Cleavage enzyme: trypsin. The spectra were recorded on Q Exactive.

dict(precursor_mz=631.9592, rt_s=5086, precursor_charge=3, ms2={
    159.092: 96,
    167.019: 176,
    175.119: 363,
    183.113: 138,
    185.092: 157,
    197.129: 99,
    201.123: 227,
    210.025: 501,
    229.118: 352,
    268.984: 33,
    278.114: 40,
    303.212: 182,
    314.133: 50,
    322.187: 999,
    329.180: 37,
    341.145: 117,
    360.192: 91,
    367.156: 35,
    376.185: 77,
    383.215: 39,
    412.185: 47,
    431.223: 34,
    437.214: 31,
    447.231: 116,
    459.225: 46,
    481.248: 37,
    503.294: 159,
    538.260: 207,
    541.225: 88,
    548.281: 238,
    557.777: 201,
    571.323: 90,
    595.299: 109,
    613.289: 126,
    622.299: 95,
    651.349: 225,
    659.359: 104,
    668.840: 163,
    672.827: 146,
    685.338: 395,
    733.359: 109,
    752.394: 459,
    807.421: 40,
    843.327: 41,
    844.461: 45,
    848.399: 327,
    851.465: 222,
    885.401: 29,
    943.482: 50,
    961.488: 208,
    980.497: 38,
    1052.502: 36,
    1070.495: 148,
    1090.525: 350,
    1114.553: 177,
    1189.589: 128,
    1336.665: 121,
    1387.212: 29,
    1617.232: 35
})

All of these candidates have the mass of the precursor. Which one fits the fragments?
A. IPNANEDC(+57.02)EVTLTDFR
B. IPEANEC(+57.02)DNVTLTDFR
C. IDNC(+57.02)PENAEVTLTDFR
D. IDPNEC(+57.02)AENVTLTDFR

Answer: C, IDNC(+57.02)PENAEVTLTDFR. The b and y ions that match come to 8 for A, 7 for B, 10 for C and 8 for D.

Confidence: very strong
Identified fragments: 175.119 y1+ | 201.123 a2+ | 229.118 b2+ | 322.187 y2+ | 341.145 int. PEN | 412.185 int. PENA | 437.214 y3+ | 538.260 y4+ | 541.225 int. PENAE | 651.349 y5+ | 752.394 y6+ | 843.327 b7+ | 851.465 y7+ | 980.497 y8+